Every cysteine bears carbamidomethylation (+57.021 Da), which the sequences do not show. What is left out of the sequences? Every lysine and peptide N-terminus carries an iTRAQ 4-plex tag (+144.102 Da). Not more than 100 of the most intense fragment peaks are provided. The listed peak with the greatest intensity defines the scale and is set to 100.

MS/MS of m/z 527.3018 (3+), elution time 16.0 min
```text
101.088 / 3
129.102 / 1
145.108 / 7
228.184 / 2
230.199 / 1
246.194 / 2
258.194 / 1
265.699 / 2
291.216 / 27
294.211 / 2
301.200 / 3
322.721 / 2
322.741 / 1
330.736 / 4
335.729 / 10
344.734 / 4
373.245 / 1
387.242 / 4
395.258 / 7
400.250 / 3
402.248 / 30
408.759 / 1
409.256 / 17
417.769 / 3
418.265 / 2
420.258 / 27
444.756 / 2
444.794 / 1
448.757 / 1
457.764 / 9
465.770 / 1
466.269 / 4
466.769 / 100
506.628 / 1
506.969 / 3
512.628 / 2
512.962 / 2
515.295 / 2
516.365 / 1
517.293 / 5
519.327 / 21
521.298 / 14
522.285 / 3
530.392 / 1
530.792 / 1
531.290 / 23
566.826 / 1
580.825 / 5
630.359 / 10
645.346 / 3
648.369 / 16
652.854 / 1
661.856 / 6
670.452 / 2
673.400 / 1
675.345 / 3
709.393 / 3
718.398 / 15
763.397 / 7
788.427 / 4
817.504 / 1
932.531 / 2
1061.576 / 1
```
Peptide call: LKGTEDEVEK
ID confidence: almost certain
Calculated mass: 1578.8830 Da
Mass error: +0.3 ppm
Bonds covered: 9 of 9
Protein match: Tropomyosin beta chain (TPM2, P07951)
Residues: 50-59
Measured neutral mass: 1578.884 Da
Assignments: 145.108 = whole tag | 230.199 = a1 | 258.194 = b1 | 265.699 = b2++ | 291.216 = y1 | 294.211 = b3++ | 335.729 = b4-H2O++ | 344.734 = b4++ | 400.250 = b5-H2O++ | 402.248 = y2-H2O | 409.256 = b5++ | 420.258 = y2 | 457.764 = b6-H2O++ | 466.769 = b6++ | 519.327 = y3 | 521.298 = precursor-H2O+++ | 522.285 = b7-H2O++ | 530.392 = b2 | 531.290 = b7++ | 580.825 = b8++ | 630.359 = y4-H2O | 645.346 = b9++ | 648.369 = y4 | 652.854 = y9-H2O++ | 661.856 = y9++ | 670.452 = b4-H2O | 763.397 = y5 | 817.504 = b5 | 932.531 = b6 | 1061.576 = b7

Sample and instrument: The sample was sourced from Homo sapiens. Experimental condition: material: brain vessel tissue; groups in itraq mix: control and three intracranial aneurysm subgroups (pooled). Protein digestion was performed with trypsin. The mass spectrometer used was LTQ Orbitrap, with HCD as the fragmentation method.